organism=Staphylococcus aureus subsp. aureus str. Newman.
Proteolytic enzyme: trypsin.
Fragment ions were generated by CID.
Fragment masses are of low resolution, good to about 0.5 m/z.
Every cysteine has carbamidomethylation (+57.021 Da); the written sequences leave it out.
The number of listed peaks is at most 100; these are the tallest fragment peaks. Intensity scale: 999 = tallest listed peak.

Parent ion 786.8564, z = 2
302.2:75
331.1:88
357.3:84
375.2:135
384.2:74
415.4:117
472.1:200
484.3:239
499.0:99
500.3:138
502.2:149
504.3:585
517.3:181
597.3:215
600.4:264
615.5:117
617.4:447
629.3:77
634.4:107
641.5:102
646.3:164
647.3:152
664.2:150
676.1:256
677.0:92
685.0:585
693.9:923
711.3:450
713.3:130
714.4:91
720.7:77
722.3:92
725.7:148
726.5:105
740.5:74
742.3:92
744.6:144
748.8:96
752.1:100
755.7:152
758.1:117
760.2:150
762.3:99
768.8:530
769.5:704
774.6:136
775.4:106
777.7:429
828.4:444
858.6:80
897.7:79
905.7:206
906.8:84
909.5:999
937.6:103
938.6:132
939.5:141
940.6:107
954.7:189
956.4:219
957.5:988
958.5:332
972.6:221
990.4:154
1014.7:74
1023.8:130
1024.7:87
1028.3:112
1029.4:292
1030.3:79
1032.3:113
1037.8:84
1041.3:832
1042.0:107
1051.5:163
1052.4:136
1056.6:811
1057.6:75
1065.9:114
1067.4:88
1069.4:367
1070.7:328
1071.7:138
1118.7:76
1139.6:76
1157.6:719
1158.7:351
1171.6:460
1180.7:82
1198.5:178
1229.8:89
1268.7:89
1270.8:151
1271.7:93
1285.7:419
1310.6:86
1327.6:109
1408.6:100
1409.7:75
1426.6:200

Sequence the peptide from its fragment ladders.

Neutral mass 1571.698 Da (precursor m/z 786.8564, 2+).

y series (read from the C-terminus; start 19.018, water plus a proton):
y(n) 375.2: +356.2 = a gap of unknown composition
y(n) 504.3: +129.1 = E
y(n) 617.4: +113.1 = L/I
y(n) 909.5: +292.1 = tentatively E + Y, order unknown
y(n) 1056.6: +147.1 = F
y(n) 1171.6: +115.0 = D
y(n) 1285.7: +114.1 = N
Gap between the last y ion and the whole peptide (MH+): 287.0 = tentatively M + R, or T + W, order unknown

b series read N-terminus first; origin at a proton (1.007):
b(n) 517.3: +516.3 = a gap of unknown composition
b(n) 664.2: +146.9 = F
b(n) 956.4: +292.2 = tentatively E + Y, order unknown
b(n) 1069.4: +113.0 = L/I
b(n) 1198.5: +129.1 = E
b(n) 1327.6: +129.1 = E
b(n) 1426.6: +99.0 = V
From the end of the b ladder to the whole peptide (MH+, less water): 128.1 = K/Q

Sequence with mass gaps: [287.0 Da]NDF[292.2 Da]LEEV(K/Q). Read L as L or I.

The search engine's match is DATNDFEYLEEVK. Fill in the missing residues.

287.0 Da is DAT, whose residues add up to 287.112.
292.2 Da is EY, whose residues add up to 292.106.
Total: 1571.699 Da calculated, 1571.698 Da from the precursor.

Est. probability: 99%
Annotation:
m/z 357.3: y3-H2O
m/z 375.2: y3
m/z 384.2: b4-H2O
m/z 500.3: b5-NH3
m/z 504.3: y4
m/z 517.3: b5
m/z 600.4: y5-NH3
m/z 617.4: y5
m/z 646.3: b6-H2O
m/z 664.2: b6
m/z 693.9: y11²⁺
m/z 777.7: precursor-H2O²⁺
m/z 909.5: y7
m/z 939.5: b8-NH3
m/z 940.6: b8-NH3 M+1
m/z 956.4: b8
m/z 1051.5: b9-H2O
m/z 1052.4: b9-H2O M+1
m/z 1056.6: y8
m/z 1057.6: y8 M+1
m/z 1069.4: b9
m/z 1171.6: y9
m/z 1198.5: b10
m/z 1285.7: y10
m/z 1327.6: b11
m/z 1408.6: b12-H2O
m/z 1426.6: b12